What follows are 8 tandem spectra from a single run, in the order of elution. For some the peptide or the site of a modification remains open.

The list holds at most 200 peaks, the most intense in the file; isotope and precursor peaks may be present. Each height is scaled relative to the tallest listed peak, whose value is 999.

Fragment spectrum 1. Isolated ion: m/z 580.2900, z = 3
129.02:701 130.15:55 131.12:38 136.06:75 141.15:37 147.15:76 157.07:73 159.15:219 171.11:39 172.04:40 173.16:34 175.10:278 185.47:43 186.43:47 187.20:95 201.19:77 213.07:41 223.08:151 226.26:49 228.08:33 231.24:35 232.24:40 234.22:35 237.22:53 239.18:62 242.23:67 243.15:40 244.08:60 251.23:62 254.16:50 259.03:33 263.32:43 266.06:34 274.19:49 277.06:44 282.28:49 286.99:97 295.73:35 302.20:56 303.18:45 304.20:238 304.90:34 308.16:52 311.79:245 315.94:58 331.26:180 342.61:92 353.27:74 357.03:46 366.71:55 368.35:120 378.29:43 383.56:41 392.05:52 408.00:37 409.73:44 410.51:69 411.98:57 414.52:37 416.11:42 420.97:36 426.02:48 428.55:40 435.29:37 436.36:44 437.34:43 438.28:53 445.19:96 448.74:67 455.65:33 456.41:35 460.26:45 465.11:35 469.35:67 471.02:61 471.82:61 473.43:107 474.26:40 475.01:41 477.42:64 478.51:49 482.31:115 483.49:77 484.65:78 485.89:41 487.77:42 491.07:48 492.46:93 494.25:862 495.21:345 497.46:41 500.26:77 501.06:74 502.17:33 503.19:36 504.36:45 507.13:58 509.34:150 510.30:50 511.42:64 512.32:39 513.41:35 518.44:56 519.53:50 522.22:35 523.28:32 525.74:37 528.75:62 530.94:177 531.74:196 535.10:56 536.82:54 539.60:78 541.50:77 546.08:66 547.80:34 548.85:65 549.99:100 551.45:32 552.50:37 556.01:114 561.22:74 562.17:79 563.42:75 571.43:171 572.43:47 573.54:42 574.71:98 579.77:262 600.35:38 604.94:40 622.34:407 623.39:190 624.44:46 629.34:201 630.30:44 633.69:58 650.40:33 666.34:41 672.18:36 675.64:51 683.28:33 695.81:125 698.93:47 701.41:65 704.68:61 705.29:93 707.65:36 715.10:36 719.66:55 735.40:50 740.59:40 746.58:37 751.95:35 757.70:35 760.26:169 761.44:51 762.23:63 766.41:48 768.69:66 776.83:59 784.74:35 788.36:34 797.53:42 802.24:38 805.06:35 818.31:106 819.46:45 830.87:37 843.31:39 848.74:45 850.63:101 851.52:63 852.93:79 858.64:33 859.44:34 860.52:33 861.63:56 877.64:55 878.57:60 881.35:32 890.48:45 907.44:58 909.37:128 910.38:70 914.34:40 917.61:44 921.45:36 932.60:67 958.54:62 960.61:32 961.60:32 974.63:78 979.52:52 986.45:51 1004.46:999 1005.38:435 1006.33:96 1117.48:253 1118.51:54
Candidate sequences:
* SVNRGDMEDIKYVGR [99%]
Backbone bonds with an ion: 9 of 14; Measured neutral mass: 1737.848 Da
Fragment annotation:
ion	m/z
y1	175.10
y3	331.26
y4	494.25
y5	622.34
y5^2	311.79
y6	735.40
y6^2	368.35
y8	979.52
y9^2	556.01
b2	187.20
b6	629.34
b7	760.26
b8^2	445.19
b9	1004.46
b10	1117.48
b12^2	705.29
b12-H2O^2	695.81
a2	159.15
immonium Y	136.06
y4+i	495.21
b6+i	630.30
b7+i	761.44
b9+i	1005.38
b10+i	1118.51

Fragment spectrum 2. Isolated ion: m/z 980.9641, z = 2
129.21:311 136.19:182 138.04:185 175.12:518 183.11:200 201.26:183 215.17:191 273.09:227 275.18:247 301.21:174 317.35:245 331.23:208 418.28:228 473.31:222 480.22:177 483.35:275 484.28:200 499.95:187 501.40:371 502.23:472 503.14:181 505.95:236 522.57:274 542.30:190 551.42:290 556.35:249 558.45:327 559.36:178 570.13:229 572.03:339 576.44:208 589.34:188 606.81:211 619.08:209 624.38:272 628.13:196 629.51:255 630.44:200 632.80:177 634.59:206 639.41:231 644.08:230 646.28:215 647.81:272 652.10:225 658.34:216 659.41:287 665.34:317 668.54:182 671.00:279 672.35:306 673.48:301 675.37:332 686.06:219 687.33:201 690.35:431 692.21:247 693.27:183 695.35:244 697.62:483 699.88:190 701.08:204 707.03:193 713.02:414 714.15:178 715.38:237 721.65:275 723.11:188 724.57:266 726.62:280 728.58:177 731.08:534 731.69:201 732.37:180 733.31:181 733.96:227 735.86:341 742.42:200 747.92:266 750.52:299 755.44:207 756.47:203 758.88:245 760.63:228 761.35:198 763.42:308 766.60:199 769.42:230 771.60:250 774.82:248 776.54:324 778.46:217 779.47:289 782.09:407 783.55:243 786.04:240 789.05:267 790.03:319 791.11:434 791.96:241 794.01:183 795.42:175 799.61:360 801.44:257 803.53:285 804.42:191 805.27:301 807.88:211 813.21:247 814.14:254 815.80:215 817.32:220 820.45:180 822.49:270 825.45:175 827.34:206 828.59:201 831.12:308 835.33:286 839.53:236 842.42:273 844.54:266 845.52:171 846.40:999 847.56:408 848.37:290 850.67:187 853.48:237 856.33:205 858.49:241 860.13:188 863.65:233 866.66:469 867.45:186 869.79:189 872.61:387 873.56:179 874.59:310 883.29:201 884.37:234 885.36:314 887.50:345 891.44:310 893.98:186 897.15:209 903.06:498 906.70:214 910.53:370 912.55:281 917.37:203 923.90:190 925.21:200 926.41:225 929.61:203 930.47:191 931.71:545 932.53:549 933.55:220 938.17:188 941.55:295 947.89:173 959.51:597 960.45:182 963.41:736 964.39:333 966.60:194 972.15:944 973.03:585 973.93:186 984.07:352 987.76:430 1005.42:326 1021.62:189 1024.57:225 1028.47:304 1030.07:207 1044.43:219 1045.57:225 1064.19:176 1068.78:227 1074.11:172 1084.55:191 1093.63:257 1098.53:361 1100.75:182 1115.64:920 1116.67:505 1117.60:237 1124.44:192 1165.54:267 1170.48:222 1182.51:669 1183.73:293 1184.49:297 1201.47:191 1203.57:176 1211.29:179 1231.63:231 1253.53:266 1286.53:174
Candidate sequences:
* SLYHTEDAPQEMVERR [99%]
Backbone bonds with an ion: 8 of 15; Measured neutral mass: 1959.914 Da
Fragment annotation:
ion	m/z
y1	175.12
y2	331.23
y5	690.35
y8	1044.43
y9	1115.64
y9^2	558.45
y13^2	799.61
b2	201.26
b4	501.40
b7	846.40
b8	917.37
b2-H2O	183.11
b4-H2O	483.35
b11-H2O	1253.53
a4	473.31
precursor-H2O^2	972.15
immonium Y	136.19
b7+i	847.56
y9+i	1116.67

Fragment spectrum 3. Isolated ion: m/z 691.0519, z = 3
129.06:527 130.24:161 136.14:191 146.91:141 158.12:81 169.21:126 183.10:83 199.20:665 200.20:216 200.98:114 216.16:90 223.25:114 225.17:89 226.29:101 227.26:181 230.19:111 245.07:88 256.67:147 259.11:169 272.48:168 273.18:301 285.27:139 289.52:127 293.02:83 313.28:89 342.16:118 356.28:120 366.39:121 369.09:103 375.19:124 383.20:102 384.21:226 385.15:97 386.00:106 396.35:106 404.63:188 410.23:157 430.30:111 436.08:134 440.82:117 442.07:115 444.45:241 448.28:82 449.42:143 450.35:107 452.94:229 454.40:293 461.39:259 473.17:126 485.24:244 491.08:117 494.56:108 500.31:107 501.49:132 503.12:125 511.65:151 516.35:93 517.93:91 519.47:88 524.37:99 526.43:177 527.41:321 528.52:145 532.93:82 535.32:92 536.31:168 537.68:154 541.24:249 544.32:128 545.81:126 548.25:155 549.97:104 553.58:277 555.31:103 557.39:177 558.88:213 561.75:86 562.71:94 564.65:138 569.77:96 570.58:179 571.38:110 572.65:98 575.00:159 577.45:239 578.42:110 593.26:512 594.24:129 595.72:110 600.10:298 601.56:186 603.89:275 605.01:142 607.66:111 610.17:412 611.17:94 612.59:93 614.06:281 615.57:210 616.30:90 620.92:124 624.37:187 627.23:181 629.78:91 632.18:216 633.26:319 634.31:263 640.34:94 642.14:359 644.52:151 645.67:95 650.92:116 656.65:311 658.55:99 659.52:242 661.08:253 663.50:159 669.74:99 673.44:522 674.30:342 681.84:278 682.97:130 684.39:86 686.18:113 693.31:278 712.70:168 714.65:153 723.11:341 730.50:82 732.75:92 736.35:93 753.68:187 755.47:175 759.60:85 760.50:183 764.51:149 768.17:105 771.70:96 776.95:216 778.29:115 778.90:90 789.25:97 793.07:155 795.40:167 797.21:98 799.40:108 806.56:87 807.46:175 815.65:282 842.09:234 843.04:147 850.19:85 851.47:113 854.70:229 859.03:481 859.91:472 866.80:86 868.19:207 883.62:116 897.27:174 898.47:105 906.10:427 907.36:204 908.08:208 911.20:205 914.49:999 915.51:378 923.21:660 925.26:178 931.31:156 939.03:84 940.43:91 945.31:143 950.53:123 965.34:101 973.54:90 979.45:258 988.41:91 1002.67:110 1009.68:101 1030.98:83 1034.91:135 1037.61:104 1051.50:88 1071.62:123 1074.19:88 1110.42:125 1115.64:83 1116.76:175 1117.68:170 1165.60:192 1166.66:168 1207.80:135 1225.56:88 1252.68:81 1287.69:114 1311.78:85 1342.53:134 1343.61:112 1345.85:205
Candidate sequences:
* LLQSGQVTQEDIDKIQKK [99%]
Backbone bonds with an ion: 9 of 17; Measured neutral mass: 2070.134 Da
Fragment annotation:
ion	m/z
y4	516.35
y5	644.52
y6	759.60
y9	1116.76
y9^2	558.88
y11	1345.85
y11^2	673.44
y12^2	723.11
y14^2	815.65
y15^2	859.03
y16^2	923.21
b2	227.26
b12^2	656.65
y1-H2O	129.06
a2	199.20

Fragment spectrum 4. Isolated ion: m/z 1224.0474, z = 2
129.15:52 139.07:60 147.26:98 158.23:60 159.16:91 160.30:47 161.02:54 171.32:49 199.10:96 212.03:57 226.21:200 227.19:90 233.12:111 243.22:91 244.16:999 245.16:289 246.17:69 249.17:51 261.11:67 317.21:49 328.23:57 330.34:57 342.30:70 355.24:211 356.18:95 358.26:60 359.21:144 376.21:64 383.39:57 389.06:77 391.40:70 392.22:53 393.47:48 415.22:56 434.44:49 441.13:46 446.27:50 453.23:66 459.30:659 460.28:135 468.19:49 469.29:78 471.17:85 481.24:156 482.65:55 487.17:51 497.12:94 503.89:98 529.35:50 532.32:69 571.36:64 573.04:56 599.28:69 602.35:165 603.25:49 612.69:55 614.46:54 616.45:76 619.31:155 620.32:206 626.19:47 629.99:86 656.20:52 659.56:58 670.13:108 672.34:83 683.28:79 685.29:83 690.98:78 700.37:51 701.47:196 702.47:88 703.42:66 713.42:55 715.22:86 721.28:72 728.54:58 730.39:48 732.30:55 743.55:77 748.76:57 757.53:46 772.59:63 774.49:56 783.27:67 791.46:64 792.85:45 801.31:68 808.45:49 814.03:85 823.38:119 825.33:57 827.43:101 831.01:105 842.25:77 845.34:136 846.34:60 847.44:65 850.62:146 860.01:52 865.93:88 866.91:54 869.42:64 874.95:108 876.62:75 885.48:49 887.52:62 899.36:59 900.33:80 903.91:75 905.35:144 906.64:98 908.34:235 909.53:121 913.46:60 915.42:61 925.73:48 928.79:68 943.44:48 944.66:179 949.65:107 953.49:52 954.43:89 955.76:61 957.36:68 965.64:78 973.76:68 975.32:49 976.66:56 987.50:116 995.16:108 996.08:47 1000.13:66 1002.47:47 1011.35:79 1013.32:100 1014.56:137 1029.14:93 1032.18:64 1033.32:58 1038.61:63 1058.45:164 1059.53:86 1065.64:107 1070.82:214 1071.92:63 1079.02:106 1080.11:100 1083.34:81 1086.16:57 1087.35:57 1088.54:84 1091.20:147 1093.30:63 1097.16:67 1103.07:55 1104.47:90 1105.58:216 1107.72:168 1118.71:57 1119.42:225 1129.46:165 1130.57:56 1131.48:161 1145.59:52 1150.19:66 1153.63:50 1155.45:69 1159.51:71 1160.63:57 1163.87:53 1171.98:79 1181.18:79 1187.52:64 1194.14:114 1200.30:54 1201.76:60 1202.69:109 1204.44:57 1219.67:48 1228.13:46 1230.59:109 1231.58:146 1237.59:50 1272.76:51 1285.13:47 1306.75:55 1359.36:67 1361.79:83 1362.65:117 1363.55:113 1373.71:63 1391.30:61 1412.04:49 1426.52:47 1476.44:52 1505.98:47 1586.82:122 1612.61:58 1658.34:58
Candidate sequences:
* WGMEDPEQLMTGEGNASGVVDPK [99%]
Backbone bonds with an ion: 11 of 22; Measured neutral mass: 2446.080 Da
Fragment annotation:
ion	m/z
y1	147.26
y3	359.21
y6	614.46
y7	701.47
y8	772.59
y10	943.44
y12	1129.46
y13	1230.59
y14	1361.79
b5	619.31
b7	845.34
y1-H2O	129.15
y9-NH3	869.42
b7-H2O	827.43
a9	1058.45
y2-H2O or b2-H2O	226.21
y2 or b2	244.16
y7+i	702.47
b7+i	846.34
y12+i	1130.57

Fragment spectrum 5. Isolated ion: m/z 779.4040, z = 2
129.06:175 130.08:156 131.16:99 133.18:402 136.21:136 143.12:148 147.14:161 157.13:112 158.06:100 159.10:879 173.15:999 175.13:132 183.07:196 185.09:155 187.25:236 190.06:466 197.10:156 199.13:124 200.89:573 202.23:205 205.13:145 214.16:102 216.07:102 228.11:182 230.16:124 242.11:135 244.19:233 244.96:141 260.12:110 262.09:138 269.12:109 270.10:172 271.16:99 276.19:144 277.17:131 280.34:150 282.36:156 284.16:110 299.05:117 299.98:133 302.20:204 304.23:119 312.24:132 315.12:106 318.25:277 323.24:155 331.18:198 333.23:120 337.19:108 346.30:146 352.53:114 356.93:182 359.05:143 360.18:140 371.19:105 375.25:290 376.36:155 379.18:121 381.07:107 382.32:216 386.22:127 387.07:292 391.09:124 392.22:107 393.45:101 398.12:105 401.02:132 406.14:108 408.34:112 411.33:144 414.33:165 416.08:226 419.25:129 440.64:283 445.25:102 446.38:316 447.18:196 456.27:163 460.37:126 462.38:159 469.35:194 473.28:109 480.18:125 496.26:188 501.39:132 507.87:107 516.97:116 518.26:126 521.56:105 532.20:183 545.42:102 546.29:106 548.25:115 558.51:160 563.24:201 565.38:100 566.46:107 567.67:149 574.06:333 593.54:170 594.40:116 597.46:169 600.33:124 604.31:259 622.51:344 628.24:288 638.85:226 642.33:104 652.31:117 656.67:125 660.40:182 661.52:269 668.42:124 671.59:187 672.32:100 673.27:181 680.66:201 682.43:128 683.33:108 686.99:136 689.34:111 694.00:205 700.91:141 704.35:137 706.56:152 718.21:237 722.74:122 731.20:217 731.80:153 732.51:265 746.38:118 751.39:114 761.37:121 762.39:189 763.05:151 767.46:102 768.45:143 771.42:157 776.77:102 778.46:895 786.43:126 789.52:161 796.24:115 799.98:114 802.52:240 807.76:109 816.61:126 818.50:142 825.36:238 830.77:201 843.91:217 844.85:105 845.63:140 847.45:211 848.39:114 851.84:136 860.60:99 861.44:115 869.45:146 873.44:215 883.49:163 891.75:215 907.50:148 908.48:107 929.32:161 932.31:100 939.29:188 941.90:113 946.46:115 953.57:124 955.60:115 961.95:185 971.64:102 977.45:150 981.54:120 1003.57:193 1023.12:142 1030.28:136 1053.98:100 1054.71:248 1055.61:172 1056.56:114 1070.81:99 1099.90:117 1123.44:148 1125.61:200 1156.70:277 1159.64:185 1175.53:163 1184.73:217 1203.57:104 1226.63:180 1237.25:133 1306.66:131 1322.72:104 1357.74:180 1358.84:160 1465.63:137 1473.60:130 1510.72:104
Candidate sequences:
* TVTMAYIGQFLGEK [99%]
Backbone bonds with an ion: 9 of 13; Measured neutral mass: 1556.793 Da
Fragment annotation:
ion	m/z
y1	147.14
y2	276.19
y3	333.23
y4	446.38
y5	593.54
y9	1054.71
y10	1125.61
y12	1357.74
b2	200.89
b3	302.20
b3-H2O	284.16
a2	173.15
immonium Y	136.21
y9+i	1055.61
y12+i	1358.84

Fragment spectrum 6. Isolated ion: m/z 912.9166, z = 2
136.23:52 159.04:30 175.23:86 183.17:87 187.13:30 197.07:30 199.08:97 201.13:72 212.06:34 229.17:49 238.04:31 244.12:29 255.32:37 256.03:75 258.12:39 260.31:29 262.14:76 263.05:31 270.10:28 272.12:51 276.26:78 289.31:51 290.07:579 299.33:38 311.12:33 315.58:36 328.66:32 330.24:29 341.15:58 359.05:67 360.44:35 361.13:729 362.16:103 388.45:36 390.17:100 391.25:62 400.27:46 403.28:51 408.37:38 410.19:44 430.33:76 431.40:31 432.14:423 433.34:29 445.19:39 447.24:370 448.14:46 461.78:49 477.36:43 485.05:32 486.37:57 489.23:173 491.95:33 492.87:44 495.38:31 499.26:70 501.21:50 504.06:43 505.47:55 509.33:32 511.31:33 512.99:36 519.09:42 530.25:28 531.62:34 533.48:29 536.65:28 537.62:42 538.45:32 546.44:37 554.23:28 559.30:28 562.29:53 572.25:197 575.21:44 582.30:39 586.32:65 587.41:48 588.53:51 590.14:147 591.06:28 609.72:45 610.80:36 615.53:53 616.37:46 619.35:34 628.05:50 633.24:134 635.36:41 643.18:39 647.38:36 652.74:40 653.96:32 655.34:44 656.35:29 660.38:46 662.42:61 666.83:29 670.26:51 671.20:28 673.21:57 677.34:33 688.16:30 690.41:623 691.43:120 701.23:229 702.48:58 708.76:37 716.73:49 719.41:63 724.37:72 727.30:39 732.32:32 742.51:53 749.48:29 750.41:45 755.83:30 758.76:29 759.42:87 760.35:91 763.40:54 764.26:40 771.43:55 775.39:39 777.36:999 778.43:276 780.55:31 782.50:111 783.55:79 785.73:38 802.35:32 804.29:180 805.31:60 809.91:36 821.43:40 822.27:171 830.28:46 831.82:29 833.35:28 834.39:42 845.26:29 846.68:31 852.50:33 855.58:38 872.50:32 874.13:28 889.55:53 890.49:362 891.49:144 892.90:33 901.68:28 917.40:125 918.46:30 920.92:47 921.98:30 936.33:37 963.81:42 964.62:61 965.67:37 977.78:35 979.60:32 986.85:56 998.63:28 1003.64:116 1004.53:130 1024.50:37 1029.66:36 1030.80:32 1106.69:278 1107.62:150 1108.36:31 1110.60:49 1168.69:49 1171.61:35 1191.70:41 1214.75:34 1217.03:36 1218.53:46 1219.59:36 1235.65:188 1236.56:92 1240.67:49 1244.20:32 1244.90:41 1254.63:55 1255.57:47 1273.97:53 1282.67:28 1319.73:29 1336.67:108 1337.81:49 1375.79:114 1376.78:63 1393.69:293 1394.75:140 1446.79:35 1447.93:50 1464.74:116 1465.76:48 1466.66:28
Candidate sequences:
* MVLVC[Carbamidomethyl]GTSTC[Carbamidomethyl]HM[Oxidation]AVSR [75%]
* M[Oxidation]VLVC[Carbamidomethyl]GTSTC[Carbamidomethyl]HMAVSR [15%]
Measured neutral mass: 1823.819 Da
Fragment annotation (top candidate):
ion	m/z
y1	175.23
y2	262.14
y3	361.13
y4	432.14
y8^2	489.23
b6	660.38
b12	1393.69
b13	1464.74
b14^2	782.50
b8-H2O	830.28
y3+i	362.16
b12+i	1394.75
b13+i	1465.76

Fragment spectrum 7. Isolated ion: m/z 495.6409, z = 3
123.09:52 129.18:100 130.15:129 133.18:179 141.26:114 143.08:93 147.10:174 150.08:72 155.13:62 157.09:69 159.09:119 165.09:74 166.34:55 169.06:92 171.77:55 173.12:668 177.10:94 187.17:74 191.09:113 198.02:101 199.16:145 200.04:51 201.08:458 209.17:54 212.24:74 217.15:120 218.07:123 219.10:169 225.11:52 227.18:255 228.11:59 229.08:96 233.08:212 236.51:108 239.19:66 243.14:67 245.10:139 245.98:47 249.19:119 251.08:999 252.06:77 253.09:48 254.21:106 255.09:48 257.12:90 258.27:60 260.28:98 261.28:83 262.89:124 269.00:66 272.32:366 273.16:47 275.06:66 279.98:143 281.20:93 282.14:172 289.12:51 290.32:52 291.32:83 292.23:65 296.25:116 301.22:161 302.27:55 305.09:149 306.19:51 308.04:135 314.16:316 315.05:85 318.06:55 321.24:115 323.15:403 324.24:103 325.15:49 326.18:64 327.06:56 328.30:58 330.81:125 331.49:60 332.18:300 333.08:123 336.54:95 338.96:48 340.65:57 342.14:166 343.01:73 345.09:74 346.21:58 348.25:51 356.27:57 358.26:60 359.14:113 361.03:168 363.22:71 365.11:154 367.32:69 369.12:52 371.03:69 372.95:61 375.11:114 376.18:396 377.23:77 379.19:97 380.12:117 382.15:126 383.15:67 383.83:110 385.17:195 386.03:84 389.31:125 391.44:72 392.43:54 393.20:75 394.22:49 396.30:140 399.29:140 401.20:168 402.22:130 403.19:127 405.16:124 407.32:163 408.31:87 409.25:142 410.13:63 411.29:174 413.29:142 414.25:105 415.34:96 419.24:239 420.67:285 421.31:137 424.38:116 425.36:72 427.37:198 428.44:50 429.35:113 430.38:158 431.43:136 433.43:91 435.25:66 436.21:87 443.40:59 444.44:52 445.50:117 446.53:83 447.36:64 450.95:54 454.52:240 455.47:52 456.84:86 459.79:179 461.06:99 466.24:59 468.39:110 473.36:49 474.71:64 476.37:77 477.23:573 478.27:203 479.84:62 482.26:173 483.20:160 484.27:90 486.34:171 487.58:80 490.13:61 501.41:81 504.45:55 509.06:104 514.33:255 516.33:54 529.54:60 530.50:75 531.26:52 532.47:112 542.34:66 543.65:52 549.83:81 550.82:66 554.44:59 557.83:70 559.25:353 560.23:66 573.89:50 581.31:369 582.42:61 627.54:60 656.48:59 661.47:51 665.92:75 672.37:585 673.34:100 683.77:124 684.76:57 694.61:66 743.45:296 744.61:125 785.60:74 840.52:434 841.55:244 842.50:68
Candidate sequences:
* TVAFLLPAIEAVIK [99%]
Backbone bonds with an ion: 9 of 13; Measured neutral mass: 1483.901 Da
Fragment annotation:
ion	m/z
y1	147.10
y4	430.38
y5	559.25
y6	672.37
y7	743.45
y8	840.52
y9^2	477.23
b2	201.08
b4	419.24
b8^2	407.32
y4-NH3	413.29
b4-H2O	401.20
b5-H2O	514.33
a2	173.12
y5+i	560.23
y6+i	673.34
y7+i	744.61
y8+i	841.55

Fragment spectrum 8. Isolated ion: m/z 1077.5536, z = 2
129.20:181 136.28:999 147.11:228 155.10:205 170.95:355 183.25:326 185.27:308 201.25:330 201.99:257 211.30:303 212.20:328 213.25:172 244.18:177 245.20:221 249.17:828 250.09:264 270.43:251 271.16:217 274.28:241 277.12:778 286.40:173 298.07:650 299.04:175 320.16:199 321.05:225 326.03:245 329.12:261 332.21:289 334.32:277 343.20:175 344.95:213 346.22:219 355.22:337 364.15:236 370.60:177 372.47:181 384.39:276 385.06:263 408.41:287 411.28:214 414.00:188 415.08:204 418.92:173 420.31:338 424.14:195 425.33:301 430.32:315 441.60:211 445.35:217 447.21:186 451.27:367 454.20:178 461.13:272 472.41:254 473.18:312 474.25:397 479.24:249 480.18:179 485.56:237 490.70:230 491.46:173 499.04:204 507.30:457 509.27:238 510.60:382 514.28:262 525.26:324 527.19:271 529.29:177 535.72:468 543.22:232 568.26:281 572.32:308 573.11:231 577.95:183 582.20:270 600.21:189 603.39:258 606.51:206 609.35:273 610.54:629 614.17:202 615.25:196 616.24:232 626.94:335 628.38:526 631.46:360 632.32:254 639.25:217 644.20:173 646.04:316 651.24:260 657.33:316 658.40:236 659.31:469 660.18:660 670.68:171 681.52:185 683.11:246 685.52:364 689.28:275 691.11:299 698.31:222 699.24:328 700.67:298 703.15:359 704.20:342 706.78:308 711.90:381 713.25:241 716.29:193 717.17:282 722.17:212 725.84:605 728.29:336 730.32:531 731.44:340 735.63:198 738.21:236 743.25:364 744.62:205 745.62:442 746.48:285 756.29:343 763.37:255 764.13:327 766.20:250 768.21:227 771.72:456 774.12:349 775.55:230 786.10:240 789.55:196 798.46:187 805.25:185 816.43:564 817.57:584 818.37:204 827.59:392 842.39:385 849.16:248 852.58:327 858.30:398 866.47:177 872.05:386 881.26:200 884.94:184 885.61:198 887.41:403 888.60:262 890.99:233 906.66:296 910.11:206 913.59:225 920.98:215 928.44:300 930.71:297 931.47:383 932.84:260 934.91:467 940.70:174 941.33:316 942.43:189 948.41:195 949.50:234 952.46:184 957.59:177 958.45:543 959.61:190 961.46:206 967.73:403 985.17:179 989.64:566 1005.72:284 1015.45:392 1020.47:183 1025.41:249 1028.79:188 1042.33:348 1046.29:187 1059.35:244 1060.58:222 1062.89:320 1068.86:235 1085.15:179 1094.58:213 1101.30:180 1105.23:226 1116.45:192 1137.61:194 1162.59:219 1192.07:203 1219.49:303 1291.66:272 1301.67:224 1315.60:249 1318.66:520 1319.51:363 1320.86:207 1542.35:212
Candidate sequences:
* IASSDEGGVAAGFGVLDSIYLI [90%]
Backbone bonds with an ion: 12 of 21; Measured neutral mass: 2153.093 Da
Fragment annotation:
ion	m/z
y2	245.20
b2	185.27
b5	474.25
b6	603.39
b7	660.18
b9	816.43
b10	887.41
b11	958.45
b12	1015.45
b13	1162.59
b14	1219.49
b15	1318.66
b9-H2O	798.46
a3	244.18
a8	689.28
b10+i	888.60
b11+i	959.61
b15+i	1319.51

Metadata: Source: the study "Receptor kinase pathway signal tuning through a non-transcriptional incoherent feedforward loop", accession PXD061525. Source organism: Arabidopsis thaliana. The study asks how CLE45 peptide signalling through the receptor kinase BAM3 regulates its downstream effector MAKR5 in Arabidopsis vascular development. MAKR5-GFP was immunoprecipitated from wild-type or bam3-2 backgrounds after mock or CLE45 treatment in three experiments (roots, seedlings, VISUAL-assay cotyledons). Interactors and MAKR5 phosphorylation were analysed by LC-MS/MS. Recorded for this sample: treatment: mock; material: seedlings; time: 2 h treatment; extract: anti-GFP immunoprecipitate, MAKR5 gel band 60-100 kDa. Peptides were produced with trypsin as the protease. Acquired on Orbitrap Fusion. Fragment masses are of low resolution, good to about 0.5 m/z.